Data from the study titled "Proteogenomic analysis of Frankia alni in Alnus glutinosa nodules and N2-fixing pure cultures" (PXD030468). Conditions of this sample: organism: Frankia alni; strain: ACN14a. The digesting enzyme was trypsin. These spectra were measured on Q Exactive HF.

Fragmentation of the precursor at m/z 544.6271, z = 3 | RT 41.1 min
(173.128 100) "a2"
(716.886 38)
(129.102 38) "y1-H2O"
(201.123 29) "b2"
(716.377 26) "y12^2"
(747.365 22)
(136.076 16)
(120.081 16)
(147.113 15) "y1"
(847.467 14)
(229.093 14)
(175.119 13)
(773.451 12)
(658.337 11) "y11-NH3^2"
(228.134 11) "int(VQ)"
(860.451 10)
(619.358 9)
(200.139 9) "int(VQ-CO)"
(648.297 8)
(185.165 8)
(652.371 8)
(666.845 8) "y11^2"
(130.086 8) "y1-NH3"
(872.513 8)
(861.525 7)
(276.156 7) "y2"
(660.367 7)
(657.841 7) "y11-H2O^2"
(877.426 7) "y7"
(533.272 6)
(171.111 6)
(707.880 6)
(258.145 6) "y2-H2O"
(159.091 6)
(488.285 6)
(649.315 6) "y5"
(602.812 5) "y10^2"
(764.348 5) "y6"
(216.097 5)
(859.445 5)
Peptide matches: {"TVVQAQKLDEMLEK": "99%"}
Elemental formula: C70H122N18O24S
Monoisotopic mass: 1630.8600 Da
Error: -0.3 ppm
Cleavages seen: 8 of 13
Order not shown by the fragments: T1-V2, A5-K7, E10-L12